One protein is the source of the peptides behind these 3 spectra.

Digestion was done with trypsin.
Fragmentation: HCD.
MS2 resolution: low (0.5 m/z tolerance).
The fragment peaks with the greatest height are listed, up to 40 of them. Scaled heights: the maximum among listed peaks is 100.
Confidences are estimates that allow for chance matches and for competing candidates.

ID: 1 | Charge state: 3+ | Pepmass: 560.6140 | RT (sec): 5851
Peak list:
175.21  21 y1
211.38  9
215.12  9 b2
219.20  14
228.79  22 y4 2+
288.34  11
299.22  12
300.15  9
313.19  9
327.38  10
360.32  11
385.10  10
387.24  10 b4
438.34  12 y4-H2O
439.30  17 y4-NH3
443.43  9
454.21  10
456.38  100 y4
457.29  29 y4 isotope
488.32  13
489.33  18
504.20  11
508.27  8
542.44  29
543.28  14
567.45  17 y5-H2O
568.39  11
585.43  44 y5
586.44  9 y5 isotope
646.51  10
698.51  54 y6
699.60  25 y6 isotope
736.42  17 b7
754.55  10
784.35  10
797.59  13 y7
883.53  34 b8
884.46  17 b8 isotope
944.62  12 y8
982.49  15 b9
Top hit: VDGDYGEFVLEPLAR
Confidence: 0.99

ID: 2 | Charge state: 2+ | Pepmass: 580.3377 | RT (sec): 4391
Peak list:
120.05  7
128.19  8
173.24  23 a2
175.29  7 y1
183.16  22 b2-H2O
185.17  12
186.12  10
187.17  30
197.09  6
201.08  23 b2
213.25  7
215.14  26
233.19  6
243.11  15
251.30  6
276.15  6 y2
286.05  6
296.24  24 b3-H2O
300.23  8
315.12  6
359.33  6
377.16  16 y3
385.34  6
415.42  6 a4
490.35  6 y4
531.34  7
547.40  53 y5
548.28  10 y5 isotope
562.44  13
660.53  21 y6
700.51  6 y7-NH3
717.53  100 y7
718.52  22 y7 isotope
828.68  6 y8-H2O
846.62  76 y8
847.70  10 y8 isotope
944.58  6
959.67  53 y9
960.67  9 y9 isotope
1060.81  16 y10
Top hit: VTLEGLGLTTR
Confidence: 0.99

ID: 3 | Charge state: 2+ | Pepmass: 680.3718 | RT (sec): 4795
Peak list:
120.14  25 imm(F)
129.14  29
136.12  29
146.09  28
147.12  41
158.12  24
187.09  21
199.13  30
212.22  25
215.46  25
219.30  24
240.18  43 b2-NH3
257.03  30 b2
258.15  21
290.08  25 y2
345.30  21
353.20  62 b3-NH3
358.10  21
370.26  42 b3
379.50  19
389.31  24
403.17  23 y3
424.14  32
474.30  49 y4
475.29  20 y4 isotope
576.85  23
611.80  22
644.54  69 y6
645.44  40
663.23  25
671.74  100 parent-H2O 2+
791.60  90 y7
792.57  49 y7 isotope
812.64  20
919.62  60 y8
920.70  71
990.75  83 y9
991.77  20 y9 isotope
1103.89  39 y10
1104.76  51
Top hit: QQLAQFGLALRD
Confidence: 0.99

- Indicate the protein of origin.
  DNA-directed RNA polymerase subunit alpha (rpoA, Q9RSJ6).

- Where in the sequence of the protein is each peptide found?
  VDGDYGEFVLEPLAR (12-26), VTLEGLGLTTR (280-290), QQLAQFGLALRD (330-341).

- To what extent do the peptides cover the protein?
  Coverage by residue: 38 of 341 (11%).